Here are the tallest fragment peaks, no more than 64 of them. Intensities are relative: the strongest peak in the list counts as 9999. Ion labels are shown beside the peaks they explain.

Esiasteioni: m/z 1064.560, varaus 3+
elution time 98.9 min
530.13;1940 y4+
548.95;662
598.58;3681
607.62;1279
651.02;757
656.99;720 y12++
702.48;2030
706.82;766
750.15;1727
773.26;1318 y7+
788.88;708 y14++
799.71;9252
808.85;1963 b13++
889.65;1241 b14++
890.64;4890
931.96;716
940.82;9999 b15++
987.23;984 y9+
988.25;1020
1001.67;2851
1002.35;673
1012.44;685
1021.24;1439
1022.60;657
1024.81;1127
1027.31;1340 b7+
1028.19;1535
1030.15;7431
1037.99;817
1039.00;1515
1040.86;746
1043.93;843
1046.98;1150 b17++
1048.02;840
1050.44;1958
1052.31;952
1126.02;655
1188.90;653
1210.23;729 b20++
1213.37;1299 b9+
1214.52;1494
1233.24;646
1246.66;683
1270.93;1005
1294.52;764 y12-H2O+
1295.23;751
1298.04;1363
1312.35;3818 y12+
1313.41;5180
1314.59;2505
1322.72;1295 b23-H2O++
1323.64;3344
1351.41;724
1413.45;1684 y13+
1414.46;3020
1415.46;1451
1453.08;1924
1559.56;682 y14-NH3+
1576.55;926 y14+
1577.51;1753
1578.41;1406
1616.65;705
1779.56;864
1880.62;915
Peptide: (+229.16)-VSQQELLSVSESVYTPDIDVATAQINR (0.90)
Calculated monoisotopic mass: 3190.6560 Da; Intensity explained: 28%; From protein: DCC-interacting protein 13-beta (Appl2, Q8K3G9); Taxon: Mus musculus; Precursor neutral mass: 3190.658 Da

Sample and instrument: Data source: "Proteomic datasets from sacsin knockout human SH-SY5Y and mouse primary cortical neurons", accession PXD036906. The sample was sourced from Mus musculus. The peptides come from proteins digested with trypsin. Fragmentation mode: CID. Fragment tolerance: 0.5 m/z.